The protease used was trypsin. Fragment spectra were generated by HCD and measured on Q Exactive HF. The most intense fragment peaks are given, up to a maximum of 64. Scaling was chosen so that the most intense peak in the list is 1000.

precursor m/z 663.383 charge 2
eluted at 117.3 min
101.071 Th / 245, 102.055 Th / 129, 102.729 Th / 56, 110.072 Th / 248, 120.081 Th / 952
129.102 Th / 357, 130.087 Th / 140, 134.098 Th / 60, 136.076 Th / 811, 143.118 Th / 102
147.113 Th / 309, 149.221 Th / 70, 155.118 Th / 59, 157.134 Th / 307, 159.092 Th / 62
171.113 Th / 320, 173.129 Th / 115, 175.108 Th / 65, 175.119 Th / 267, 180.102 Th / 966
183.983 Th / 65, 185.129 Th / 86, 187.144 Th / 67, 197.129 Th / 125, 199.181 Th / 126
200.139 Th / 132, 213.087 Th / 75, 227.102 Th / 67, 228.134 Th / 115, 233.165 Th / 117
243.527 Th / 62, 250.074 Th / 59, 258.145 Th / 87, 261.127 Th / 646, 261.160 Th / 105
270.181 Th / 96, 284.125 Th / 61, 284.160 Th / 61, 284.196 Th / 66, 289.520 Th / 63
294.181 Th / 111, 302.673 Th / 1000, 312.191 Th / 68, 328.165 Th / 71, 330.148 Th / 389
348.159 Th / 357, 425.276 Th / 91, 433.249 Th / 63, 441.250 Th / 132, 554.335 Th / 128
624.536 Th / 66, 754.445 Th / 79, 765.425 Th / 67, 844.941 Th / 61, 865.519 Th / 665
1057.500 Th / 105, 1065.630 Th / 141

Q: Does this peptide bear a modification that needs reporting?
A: Yes. Modification entry: oxidation on M2.

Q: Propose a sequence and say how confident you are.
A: IM(+15.99)SIPTILFFK
P(correct): 0.99

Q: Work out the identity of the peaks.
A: immonium F (120.081) | y7 (865.519) | b2 (261.127) | b3-H2O (330.148) | y1-H2O (129.102) | b3 (348.159) | y1 (147.113) | y9 (1065.630) | y1-NH3 (130.087) | y3 (441.250) | y4 (554.335) | b2-CH4SO (197.129) | y2 (294.181) | internal IPTI (425.276) | internal IPT (312.191) | b3-CH4SO (284.160)

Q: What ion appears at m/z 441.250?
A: m/z 441.250 represents y3, namely the last 3 residues (FFK), charge 1+.